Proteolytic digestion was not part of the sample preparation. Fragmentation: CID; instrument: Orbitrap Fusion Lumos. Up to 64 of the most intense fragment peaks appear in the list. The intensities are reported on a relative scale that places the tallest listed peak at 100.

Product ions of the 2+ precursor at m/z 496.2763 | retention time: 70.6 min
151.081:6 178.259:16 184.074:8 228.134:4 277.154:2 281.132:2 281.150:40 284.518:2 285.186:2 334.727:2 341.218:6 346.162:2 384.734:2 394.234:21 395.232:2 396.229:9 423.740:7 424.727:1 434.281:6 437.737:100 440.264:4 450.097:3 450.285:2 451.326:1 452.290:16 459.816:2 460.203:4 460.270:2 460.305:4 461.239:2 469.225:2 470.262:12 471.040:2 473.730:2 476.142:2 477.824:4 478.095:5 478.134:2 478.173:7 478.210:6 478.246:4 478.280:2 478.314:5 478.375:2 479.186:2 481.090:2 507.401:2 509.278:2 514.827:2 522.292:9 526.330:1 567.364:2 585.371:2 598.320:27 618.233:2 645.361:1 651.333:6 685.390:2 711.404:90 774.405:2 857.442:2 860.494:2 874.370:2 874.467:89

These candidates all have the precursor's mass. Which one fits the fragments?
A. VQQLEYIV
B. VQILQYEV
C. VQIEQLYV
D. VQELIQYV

Choose C, VQIEQLYV. Looking at matched b and y ions, we get 4 for A, 4 for B, 10 for C and 6 for D.

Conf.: firm, 99%
Fragment assignments: 711.404 -> b6, 874.467 -> b7, 281.150 -> y2, 598.320 -> b5, 394.234 -> y3, 470.262 -> b4, 522.292 -> y4, 651.333 -> y5, 341.218 -> b3, 228.134 -> b2, 277.154 -> int(LY), 857.442 -> b7-17